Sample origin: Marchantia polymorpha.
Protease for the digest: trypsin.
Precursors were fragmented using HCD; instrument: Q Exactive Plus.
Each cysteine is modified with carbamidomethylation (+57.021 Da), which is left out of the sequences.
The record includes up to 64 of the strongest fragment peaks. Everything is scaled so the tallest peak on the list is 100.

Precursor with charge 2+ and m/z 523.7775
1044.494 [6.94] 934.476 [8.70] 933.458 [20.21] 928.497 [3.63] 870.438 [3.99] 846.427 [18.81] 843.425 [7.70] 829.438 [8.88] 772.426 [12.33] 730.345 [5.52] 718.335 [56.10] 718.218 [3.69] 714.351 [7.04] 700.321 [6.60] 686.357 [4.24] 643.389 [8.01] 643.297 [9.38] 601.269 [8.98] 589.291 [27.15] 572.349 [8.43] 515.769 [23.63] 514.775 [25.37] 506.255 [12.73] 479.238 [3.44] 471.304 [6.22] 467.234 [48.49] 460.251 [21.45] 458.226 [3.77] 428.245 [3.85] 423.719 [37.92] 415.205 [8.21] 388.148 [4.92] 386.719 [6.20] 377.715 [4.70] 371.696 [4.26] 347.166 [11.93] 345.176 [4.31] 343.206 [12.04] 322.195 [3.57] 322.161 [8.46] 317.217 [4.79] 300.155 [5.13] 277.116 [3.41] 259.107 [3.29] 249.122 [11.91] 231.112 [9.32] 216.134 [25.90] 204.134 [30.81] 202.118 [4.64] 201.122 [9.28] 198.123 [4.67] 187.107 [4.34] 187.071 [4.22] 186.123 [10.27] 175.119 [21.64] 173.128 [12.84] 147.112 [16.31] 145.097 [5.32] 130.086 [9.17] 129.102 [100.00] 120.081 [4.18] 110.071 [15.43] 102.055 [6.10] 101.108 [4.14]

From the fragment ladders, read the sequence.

Precursor neutral mass is 1045.540 Da (m/z 523.7775, charge state 2+).

y-ion series, C-terminus onward, starting at 19.018 (water plus a proton):
y1 175.119: +156.101 = R
y3 347.166: +172.047 = a gap consistent with D + G
y4 460.251: +113.085 = L/I
y5 589.291: +129.040 = E
y6 718.335: +129.044 = E
y7 846.427: +128.092 = K
y8 933.458: +87.031 = S
Delta (MH+ - last y): 113.09 = L/I

Result: LSKEEL[172.047]R, incomplete where a mass is shown. Read L as L or I.

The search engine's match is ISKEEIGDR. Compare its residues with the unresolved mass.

172.047 = GD (calculated 172.048)
Peptide mass: 1045.540 Da (calculated).

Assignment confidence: 0.99
Matched peaks:
y6: 718.34
y8^2: 467.23
y7^2: 423.72
y5: 589.29
SK internal: 216.13
p-H2O^2: 514.78
y1: 175.12
y4: 460.25
y8: 933.46
y7: 846.43
a2: 173.13
y3: 347.17
b2: 201.12
y7-NH3^2: 415.21
y6-H2O: 700.32
Imm-E: 102.06
EIG internal: 300.16
SK-H2O internal: 198.12
SKE internal: 345.18
Imm-K: 101.11
y8-H2O^2: 458.23